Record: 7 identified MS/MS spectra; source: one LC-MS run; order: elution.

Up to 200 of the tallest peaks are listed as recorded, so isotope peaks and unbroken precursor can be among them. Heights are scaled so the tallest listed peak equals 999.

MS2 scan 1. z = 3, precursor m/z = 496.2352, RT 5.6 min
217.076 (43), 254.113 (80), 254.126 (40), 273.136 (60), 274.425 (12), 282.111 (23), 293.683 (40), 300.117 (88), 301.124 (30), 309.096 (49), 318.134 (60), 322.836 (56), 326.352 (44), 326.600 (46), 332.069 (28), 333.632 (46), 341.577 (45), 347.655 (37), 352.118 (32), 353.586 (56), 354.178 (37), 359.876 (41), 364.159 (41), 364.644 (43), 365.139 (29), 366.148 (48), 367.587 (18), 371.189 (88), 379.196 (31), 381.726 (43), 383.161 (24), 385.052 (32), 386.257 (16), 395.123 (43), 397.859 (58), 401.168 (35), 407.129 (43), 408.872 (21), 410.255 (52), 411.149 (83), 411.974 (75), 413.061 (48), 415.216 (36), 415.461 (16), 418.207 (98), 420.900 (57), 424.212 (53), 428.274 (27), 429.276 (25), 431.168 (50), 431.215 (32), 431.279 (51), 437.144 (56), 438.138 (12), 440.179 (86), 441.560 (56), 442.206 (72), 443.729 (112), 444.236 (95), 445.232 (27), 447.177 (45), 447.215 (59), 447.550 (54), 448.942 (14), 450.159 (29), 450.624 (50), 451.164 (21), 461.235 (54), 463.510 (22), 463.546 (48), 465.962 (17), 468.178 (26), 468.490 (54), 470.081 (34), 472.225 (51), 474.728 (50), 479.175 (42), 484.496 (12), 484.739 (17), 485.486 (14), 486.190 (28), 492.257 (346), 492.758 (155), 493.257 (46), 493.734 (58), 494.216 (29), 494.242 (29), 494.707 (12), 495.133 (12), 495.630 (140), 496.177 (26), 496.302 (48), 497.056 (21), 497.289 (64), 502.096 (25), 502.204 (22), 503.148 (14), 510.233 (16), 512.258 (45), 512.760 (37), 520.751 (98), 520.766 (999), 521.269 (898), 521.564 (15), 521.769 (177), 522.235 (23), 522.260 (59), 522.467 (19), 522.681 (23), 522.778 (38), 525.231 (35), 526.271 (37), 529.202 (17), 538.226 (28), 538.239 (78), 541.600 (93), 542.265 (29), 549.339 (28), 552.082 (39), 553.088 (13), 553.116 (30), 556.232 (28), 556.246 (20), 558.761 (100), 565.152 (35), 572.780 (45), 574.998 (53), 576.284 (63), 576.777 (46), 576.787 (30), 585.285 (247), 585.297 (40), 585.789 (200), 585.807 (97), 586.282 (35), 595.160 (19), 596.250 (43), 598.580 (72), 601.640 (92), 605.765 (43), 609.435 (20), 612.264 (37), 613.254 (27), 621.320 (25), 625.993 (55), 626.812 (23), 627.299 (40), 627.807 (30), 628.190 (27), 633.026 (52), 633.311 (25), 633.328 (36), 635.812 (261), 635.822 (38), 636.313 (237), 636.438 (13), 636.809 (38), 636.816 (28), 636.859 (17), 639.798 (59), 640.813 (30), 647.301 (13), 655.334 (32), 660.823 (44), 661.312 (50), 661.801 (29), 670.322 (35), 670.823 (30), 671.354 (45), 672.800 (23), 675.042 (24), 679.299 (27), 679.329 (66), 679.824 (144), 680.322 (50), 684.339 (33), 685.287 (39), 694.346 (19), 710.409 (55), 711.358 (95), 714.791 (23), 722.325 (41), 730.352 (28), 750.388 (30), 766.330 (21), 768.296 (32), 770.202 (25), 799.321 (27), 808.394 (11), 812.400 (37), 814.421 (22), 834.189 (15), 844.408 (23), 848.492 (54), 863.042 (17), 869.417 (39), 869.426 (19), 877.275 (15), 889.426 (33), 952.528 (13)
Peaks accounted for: 520.766 is y10(2+); 521.269 is y10(2+) iso1; 492.257 is y9(2+); 635.812 is y12(2+); 585.285 is y11(2+); 636.313 is y12(2+) iso1; 585.789 is y11(2+) iso1; 521.769 is y10(2+) iso2; 492.758 is y9(2+) iso1; 443.729 is y8(2+); 711.358 is y6-NH3; 300.117 is b3-H2O; 679.329 is y13(2+); 576.284 is y11-H2O(2+); 318.134 is b3; 424.212 is y12(3+); 493.257 is y9(2+) iso2; 576.777 is y11-NH3(2+); 512.258 is y10-NH3(2+); 671.354 is y5; 447.177 is b4; 627.299 is y12-NH3(2+); 869.417 is y8-NH3; 636.809 is y12(2+) iso2; 526.271 is y4-NH3; 512.760 is y10-NH3(2+) iso1; 812.400 is y7-NH3; 415.216 is y7(2+); 670.322 is y13-H2O(2+); 576.787 is y11-H2O(2+) iso1; 670.823 is y13-H2O(2+) iso1; 486.190 is b5-H2O; 636.816 is y12(2+) iso2; 428.274 is y3; 626.812 is y12-H2O(2+)
Rank 1: ESTEGPGTGQDRPR, 0.99

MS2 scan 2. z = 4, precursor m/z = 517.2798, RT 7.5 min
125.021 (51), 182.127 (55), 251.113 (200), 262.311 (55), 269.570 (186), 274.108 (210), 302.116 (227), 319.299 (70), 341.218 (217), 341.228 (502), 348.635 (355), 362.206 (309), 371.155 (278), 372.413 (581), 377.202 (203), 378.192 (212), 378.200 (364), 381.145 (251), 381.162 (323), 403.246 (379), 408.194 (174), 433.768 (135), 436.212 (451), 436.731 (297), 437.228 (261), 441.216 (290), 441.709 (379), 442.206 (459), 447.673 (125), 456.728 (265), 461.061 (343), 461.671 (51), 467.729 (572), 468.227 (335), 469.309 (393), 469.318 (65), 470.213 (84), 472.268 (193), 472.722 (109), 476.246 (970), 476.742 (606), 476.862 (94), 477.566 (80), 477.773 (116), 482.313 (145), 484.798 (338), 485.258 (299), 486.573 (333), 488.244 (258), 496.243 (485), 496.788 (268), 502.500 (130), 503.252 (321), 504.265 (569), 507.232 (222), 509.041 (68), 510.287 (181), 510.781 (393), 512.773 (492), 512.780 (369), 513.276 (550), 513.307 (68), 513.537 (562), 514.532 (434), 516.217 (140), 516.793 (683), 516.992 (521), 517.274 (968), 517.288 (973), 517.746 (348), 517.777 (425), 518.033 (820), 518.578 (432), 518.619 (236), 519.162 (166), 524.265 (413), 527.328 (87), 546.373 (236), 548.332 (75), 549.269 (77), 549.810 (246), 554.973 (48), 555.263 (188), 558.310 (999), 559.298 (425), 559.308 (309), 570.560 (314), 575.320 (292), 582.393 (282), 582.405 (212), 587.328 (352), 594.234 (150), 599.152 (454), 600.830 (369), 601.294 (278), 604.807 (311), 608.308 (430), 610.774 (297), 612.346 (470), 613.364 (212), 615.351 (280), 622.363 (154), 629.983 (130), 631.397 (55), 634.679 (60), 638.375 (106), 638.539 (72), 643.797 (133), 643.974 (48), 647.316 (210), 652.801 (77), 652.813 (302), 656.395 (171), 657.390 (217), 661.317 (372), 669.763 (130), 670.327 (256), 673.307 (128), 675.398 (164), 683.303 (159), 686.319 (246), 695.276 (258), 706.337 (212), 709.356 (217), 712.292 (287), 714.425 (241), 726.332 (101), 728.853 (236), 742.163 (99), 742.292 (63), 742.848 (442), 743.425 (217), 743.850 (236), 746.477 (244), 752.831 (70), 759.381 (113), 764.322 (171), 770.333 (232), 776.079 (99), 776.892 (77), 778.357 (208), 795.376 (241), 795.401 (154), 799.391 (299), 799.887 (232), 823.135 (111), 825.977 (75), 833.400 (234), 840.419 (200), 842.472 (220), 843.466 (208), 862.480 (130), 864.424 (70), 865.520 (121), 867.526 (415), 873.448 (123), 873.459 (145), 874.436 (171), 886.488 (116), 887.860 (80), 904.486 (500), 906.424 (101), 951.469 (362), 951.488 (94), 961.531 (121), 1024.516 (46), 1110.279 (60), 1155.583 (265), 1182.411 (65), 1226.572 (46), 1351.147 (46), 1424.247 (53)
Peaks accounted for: 558.310 is y10(2+); 476.246 is b8(2+); 517.274 is prec(4+); 467.729 is b8-NH3(2+); 512.773 is prec-H2O(4+); 742.848 is b13(2+); 608.308 is b16(3+); 469.309 is y4; 661.317 is b12(2+); 951.469 is b8; 468.227 is b8-NH3(2+) iso1; 652.813 is b12-NH3(2+); 799.391 is b14(2+); 441.216 is b12(3+); 582.393 is y5; 371.155 is int(PGTD); 437.228 is int(GNHK); 686.319 is b6; 799.887 is b14(2+) iso1; 842.472 is y7-H2O; 341.218 is y3; 843.466 is y7-NH3; 472.268 is y8-H2O(2+); 555.263 is b5-NH3; 622.363 is y11(2+); 961.531 is y8; 951.488 is b17-H2O(2+)
Rank 1: TQREGNHKPGTDYLKPPK, 0.90

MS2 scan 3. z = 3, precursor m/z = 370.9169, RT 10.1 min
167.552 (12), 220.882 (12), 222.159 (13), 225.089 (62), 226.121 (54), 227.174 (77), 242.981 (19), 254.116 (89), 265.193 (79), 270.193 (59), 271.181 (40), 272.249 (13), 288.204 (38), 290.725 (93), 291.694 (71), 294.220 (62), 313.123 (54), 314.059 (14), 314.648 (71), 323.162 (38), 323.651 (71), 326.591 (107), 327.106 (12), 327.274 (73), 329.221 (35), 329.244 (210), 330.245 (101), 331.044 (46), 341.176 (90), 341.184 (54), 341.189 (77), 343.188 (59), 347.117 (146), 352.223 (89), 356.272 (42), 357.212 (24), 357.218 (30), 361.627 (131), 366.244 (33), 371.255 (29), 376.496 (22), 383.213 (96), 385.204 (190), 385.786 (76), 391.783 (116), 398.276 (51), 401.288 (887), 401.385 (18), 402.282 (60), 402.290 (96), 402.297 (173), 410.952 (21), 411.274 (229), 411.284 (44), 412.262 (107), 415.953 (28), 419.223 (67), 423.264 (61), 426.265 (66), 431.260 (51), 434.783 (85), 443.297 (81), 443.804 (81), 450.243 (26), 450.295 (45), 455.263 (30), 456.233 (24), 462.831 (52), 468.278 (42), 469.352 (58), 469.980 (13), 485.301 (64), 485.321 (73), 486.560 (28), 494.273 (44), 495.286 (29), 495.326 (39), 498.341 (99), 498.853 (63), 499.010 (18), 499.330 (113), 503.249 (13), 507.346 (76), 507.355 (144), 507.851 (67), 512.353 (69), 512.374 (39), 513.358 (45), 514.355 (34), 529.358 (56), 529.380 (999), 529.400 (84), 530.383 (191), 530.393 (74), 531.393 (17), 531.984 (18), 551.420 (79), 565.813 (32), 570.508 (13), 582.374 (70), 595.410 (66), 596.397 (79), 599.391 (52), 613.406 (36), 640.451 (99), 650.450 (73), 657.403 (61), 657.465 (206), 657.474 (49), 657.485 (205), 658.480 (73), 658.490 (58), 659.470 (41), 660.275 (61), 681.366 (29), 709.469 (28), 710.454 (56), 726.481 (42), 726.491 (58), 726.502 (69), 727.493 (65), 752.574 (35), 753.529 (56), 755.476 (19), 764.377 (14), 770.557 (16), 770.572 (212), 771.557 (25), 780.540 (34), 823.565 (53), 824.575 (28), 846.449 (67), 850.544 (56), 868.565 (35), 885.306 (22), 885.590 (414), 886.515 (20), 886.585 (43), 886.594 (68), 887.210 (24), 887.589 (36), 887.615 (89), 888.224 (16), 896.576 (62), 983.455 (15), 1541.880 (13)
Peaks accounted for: 529.380 is y4; 401.288 is y3; 885.590 is y7; 770.572 is y6; 329.244 is y5(2+); 530.383 is y4 iso1; 498.341 is y8-H2O(2+); 640.451 is y5-NH3; 402.290 is y3 iso1; 434.783 is y7-NH3(2+); 443.297 is y7(2+); 265.193 is y4(2+); 385.786 is y6(2+); 507.346 is y8(2+); 512.353 is y4-NH3; 886.594 is y7 iso1; 507.851 is y8(2+) iso1; 270.193 is y2-H2O; 710.454 is b6; 753.529 is y6-NH3; 341.184 is b3; 657.474 is y5; 513.358 is y4-NH3 iso1; 271.181 is y2-NH3; 288.204 is y2; 887.589 is y7 iso2; 868.565 is y7-NH3; 357.212 is int(KDL)
Rank 1: PKDLKKLLR, 0.99

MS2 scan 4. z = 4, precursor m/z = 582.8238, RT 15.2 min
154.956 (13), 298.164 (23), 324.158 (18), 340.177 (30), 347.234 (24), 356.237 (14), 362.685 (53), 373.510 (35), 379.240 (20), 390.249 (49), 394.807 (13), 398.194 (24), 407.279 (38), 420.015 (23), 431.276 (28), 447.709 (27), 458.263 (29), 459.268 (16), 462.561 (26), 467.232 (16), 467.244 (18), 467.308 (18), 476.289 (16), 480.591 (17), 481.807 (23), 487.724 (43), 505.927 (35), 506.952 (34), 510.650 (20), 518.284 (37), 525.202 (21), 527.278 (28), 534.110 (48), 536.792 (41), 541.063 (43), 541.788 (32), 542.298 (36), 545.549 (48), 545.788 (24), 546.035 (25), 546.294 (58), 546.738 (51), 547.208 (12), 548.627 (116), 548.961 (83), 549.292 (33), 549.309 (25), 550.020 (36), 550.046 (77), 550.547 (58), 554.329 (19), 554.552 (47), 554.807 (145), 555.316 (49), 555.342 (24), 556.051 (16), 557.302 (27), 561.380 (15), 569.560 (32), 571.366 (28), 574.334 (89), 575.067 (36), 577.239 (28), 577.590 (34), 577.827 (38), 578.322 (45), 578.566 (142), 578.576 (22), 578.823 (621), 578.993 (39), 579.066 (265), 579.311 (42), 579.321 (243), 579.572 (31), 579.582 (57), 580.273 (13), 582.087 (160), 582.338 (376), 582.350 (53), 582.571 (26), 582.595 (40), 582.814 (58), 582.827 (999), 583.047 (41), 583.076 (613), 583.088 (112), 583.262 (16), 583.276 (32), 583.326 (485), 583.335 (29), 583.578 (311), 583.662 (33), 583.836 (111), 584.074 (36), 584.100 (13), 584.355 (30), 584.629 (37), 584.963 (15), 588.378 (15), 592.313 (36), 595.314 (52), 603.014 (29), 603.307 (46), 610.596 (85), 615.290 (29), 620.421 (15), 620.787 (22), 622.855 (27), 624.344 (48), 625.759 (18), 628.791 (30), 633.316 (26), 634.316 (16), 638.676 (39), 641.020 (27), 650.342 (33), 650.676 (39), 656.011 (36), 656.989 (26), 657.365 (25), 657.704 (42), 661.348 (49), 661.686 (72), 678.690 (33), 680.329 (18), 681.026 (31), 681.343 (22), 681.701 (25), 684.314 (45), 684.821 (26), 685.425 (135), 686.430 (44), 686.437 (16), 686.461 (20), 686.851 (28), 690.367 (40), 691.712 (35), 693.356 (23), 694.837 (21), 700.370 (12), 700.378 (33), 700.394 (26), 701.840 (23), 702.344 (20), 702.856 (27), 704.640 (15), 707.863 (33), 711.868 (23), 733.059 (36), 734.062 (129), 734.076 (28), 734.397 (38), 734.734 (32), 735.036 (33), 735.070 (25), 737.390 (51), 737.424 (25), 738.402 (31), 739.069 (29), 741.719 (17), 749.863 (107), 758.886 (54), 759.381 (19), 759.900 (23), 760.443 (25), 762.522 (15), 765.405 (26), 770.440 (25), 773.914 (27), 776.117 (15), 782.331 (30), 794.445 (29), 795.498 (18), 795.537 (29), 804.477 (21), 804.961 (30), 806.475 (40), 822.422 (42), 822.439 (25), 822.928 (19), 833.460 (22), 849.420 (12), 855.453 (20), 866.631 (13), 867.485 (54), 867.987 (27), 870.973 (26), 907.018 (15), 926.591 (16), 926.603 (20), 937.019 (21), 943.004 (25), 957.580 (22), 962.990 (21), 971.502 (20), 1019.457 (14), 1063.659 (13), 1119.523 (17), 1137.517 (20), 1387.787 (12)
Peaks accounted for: 582.827 is prec(4+); 583.076 is prec(4+) iso1; 578.566 is prec-NH3(4+); 685.425 is y6; 734.062 is y18(3+); 548.627 is b13(3+); 749.863 is b12-NH3(2+); 548.961 is b13(3+) iso1; 661.686 is b16(3+) iso1; 867.485 is y14(2+); 362.685 is b6(2+); 595.314 is b5; 661.348 is b16(3+); 624.344 is y15(3+); 578.322 is prec-H2O(4+); 686.430 is y6 iso1; 487.724 is b8(2+); 657.704 is y16(3+) iso1; 690.367 is b17(3+); 734.397 is y18(3+) iso1; 733.059 is b18(3+); 505.927 is b12(3+); 549.292 is b13(3+) iso2; 700.378 is y17(3+); 734.734 is y18(3+) iso2; 794.445 is y13-NH3(2+); 458.263 is b4; 867.987 is y14(2+) iso1; 633.316 is b10(2+); 870.973 is b14(2+); 657.365 is y16(3+); 735.070 is y18(3+) iso3; 822.439 is b13(2+); 347.234 is y3; 701.840 is b11(2+); 298.164 is b5(2+); 578.576 is prec-H2O(4+) iso1; 926.603 is y8; 1137.517 is b9; 702.344 is b11(2+) iso1; 554.329 is int(PLQSK); 795.498 is y7-H2O; 1119.523 is b9-H2O; 459.268 is b4 iso1; 588.378 is y5; 1063.659 is y9
Rank 1: KTEVHESYYKHLKPLQSKL, 0.99

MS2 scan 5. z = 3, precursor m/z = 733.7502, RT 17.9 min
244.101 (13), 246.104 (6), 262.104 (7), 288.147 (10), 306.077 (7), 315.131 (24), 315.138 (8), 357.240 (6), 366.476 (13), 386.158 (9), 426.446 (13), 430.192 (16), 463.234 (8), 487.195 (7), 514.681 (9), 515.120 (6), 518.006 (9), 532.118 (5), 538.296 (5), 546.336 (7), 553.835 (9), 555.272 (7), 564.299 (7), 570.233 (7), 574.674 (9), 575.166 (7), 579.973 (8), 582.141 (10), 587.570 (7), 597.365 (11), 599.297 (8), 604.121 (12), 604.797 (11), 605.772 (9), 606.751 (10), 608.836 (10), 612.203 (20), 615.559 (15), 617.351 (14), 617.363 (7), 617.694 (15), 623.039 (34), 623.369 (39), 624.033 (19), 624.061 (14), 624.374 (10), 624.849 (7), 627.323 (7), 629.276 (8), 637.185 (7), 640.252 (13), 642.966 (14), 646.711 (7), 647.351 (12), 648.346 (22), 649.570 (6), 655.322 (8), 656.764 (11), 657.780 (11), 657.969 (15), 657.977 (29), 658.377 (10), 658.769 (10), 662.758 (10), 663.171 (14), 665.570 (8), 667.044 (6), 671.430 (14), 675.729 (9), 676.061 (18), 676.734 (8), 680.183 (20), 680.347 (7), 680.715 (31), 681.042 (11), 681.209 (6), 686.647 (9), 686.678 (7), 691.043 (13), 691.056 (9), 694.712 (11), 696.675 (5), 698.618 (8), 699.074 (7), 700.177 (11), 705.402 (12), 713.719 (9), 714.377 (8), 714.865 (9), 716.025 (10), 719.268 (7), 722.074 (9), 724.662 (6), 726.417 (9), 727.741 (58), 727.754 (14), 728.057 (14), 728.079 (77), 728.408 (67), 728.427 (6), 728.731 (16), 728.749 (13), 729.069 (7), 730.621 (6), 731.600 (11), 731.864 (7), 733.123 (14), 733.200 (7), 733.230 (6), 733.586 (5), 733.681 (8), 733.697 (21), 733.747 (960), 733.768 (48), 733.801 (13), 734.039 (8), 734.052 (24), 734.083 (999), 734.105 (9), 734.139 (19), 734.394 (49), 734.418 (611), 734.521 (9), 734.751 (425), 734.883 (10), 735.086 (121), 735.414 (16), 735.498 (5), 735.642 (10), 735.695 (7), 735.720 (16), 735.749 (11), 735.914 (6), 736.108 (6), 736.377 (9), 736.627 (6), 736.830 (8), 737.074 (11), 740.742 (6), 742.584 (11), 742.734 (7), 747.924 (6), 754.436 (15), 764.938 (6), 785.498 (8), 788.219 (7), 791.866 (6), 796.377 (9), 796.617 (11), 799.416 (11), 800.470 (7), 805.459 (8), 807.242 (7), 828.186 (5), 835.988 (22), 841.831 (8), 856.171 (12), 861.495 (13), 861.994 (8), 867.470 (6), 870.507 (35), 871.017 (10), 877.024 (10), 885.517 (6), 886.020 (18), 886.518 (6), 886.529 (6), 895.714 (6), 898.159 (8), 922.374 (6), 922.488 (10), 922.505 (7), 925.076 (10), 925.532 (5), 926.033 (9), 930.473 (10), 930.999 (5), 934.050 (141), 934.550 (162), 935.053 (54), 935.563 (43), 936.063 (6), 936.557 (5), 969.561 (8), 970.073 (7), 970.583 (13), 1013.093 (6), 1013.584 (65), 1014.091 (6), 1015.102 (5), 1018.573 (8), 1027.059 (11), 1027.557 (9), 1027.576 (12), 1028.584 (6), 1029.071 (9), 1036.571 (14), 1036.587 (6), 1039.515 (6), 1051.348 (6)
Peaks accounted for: 733.747 is prec(3+); 934.550 is y16(2+) iso1; 934.050 is y16(2+); 728.079 is prec-H2O(3+) iso1; 728.408 is prec-H2O(3+) iso2; 727.741 is prec-H2O(3+); 935.053 is y16(2+) iso2; 623.369 is int(PNVRR); 315.131 is b4-H2O; 835.988 is y14(2+); 430.192 is b5; 728.749 is prec-H2O(3+) iso3; 1027.059 is b19(2+); 624.374 is int(PNVRR) iso1; 926.033 is y16-NH3(2+) iso1; 1027.557 is b19(2+) iso1; 969.561 is y17(2+); 646.711 is y17(3+); 262.104 is b3; 800.470 is y13(2+); 1013.093 is y18(2+); 885.517 is y15(2+); 925.532 is y16-NH3(2+)
Rank 1: SSSAPVASPNVRRLEYKPIK, 0.90

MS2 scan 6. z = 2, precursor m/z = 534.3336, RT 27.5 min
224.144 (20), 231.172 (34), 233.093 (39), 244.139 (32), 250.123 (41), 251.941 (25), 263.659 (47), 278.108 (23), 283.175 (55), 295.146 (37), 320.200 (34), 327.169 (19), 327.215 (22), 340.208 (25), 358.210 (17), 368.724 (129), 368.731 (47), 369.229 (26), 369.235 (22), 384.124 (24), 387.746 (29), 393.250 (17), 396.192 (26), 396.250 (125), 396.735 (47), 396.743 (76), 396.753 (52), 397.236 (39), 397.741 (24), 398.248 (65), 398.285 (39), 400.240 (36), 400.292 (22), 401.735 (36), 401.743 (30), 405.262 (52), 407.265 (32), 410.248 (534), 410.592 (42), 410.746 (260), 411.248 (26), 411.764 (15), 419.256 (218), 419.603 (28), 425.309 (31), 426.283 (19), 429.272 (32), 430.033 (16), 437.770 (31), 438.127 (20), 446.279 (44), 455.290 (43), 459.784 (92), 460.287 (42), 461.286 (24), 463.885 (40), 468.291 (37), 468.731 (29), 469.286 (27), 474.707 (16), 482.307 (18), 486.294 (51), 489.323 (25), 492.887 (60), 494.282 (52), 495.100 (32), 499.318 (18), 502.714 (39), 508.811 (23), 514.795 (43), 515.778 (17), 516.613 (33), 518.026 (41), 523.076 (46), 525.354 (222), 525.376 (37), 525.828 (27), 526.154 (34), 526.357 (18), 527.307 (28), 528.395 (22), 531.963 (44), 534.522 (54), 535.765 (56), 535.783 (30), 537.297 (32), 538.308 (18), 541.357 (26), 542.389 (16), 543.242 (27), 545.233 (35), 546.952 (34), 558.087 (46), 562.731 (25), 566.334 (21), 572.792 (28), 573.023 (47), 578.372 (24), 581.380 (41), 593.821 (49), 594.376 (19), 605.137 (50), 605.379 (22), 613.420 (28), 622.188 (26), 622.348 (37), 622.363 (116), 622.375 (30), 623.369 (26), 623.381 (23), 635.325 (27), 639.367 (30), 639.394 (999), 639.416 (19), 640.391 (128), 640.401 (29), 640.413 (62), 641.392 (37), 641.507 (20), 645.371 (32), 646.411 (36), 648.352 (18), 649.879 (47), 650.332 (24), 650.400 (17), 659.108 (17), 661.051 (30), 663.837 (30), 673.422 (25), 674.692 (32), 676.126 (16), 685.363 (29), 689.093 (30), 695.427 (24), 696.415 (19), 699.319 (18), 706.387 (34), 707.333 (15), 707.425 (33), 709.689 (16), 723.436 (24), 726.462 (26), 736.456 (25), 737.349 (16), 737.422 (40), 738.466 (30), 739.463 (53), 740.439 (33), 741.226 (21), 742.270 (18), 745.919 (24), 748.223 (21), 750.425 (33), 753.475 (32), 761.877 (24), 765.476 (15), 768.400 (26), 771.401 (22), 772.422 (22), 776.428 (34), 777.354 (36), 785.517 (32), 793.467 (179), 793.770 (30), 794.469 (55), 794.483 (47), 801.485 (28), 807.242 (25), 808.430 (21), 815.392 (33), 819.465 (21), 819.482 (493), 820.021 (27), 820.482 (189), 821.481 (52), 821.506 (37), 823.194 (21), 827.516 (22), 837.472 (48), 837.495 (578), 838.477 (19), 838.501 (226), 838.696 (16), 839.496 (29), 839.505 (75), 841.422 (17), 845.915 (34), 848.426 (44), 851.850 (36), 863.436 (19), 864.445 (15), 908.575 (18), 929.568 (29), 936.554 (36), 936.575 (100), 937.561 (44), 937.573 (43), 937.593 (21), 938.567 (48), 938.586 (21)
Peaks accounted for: 639.394 is b6; 837.495 is b8; 410.248 is b8-H2O(2+); 819.482 is b8-H2O; 410.746 is b8-H2O(2+) iso1; 838.501 is b8 iso1; 525.354 is b5; 419.256 is b8(2+); 820.482 is b8-H2O iso1; 368.724 is b7(2+); 640.391 is b6 iso1; 622.363 is b6-NH3; 459.784 is b9-H2O(2+); 839.505 is b8 iso2; 821.481 is b8-H2O iso2; 938.567 is y9-NH3 iso1; 937.561 is y9-NH3; 460.287 is b9-H2O(2+) iso1; 398.285 is a4; 641.392 is b6 iso2; 936.554 is b9; 231.172 is y2; 320.200 is b6(2+); 429.272 is y4; 640.401 is b6 iso1; 525.828 is prec-NH3(2+); 469.286 is y9-NH3(2+); 623.369 is b6-NH3 iso1; 411.248 is b8-H2O(2+) iso2; 736.456 is b7; 723.436 is y7-H2O; 327.215 is b3; 426.283 is b4; 908.575 is a9
Rank 1: LGRVVNPTVL, 0.98

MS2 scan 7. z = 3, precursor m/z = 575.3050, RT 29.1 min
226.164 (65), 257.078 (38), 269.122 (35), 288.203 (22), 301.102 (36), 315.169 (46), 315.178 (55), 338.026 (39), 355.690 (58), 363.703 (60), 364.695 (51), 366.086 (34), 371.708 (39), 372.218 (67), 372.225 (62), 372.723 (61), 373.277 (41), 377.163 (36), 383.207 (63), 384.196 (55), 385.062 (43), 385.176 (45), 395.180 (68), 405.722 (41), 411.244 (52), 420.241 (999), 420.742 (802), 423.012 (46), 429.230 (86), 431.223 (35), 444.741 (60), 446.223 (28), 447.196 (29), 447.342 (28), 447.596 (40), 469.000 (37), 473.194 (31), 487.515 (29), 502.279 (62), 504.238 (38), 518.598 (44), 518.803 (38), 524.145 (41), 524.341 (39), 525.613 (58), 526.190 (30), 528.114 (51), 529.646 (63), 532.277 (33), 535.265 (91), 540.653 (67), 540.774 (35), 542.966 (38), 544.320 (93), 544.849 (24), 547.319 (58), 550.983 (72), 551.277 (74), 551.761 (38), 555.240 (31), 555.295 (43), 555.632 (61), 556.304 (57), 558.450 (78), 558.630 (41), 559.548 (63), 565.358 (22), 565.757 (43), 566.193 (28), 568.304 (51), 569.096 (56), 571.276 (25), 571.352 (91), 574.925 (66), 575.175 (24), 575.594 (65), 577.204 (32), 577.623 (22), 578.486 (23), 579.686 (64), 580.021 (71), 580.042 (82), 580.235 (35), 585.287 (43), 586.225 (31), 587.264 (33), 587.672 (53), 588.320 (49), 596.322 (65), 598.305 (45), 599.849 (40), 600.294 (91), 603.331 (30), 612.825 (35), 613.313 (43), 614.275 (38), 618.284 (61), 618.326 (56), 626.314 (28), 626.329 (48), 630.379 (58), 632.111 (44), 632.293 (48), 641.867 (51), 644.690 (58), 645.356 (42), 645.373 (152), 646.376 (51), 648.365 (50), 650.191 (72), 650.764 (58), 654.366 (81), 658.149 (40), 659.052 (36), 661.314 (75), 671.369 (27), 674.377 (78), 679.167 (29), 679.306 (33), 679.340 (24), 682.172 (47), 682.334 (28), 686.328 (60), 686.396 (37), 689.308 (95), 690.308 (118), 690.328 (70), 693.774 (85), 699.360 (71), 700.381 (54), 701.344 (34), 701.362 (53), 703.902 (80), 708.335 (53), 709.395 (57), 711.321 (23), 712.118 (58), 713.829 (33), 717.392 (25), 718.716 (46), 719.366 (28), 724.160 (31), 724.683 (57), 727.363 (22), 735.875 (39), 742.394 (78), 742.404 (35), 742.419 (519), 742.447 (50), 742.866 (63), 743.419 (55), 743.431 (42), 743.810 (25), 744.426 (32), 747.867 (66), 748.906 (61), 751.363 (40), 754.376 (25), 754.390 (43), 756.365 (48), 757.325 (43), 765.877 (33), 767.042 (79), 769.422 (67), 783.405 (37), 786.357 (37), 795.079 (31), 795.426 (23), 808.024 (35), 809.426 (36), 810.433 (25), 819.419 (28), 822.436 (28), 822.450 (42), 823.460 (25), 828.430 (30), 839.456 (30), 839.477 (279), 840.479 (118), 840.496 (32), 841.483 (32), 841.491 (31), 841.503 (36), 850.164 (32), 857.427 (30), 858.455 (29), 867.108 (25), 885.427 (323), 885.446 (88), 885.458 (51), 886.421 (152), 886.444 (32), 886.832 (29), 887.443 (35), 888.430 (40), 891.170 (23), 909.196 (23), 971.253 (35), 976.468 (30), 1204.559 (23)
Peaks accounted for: 420.241 is y8(2+); 420.742 is y8(2+) iso1; 742.419 is y7; 885.427 is b8; 839.477 is y8; 645.373 is y6; 840.479 is y8 iso1; 689.308 is b6; 544.320 is y5; 661.314 is a6; 769.422 is y14(2+); 743.419 is y7 iso1; 411.244 is y8-H2O(2+); 646.376 is y6 iso1; 632.293 is b5; 315.169 is b3; 385.176 is b7-NH3(2+); 822.450 is y8-NH3; 614.275 is b5-H2O; 786.357 is b7; 744.426 is y7 iso2; 841.483 is y8 iso2; 603.331 is y12-H2O(2+); 626.314 is b12(2+); 446.223 is int(KWM); 823.460 is y8-NH3 iso1; 288.203 is y2
Rank 1: GEKWMGPVPPTANARL, 0.99

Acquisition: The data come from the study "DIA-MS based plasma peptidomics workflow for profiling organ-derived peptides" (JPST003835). Sampled organism(s): Mus musculus. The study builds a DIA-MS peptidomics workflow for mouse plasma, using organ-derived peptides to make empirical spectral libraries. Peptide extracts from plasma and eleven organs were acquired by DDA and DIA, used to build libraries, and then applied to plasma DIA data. Sample details: material: liver; extract: endogenous peptide extract. No protease step here; the peptides were measured undigested. The mass spectrometer was timsTOF HT.